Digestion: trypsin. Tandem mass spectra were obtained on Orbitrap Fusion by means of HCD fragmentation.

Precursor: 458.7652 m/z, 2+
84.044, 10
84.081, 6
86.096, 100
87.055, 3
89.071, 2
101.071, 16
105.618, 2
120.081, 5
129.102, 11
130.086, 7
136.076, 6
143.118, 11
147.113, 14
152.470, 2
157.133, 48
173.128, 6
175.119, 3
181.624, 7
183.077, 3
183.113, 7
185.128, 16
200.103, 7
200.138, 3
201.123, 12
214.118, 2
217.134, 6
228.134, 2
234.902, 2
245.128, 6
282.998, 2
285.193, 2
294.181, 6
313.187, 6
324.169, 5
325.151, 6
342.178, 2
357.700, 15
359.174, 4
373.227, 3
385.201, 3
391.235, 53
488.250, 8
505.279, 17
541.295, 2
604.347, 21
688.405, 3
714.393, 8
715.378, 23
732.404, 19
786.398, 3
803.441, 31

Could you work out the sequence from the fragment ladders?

The precursor m/z of 458.7652 at charge 2+ translates to a neutral mass of 915.516 Da.

From a start of water plus a proton (19.018), the y ions read from the C-terminal end:
y1 147.113: +128.095 = K
y2 294.181: +147.068 = F
y3 391.235: +97.054 = P
y4 505.279: +114.044 = N
y5 604.347: +99.068 = V
y6 732.404: +128.057 = Q
y7 803.441: +71.037 = A
Gap from the last y ion to MH+: 113.08 = L/I

The b-ion series, read from the N-terminus, with a start of 1.007 (one proton):
b2 185.128: +184.121 = a gap consistent with A + L/I
b3 313.187: +128.059 = Q

The match is the peptide LAQVNPFK. Its calculated mass is 915.518 Da. Note that the steps do not separate L from I.

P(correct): 0.99
Interpreted peaks: 147.113: y(1)+ +K, 294.181: y(2)+ +F, 391.235: y(3)+ +P, 505.279: y(4)+ +N, 604.347: y(5)+ +V, 732.404: y(6)+ +Q, 803.441: y(7)+ +A, 185.128: b(2)+ +LA, 313.187: b(3)+ +Q, 129.102: y(1)-H2O+, 130.086: y(1)-NH3+, 488.250: y(4)-NH3+, 715.378: y(6)-NH3+, 157.133: a(2)+, 285.193: a(3)+, 200.103: int(AQ), 200.138: int(QV-CO), 214.118: int(VN), 217.134: int(PF-CO), 228.134: int(QV), 245.128: int(PF), 342.178: int(QVN), 359.174: int(NPF), 84.044: imm Q-NH3, 84.081: imm K-NH3, 86.096: imm L/I, 87.055: imm N, 101.071: imm Q, 120.081: imm F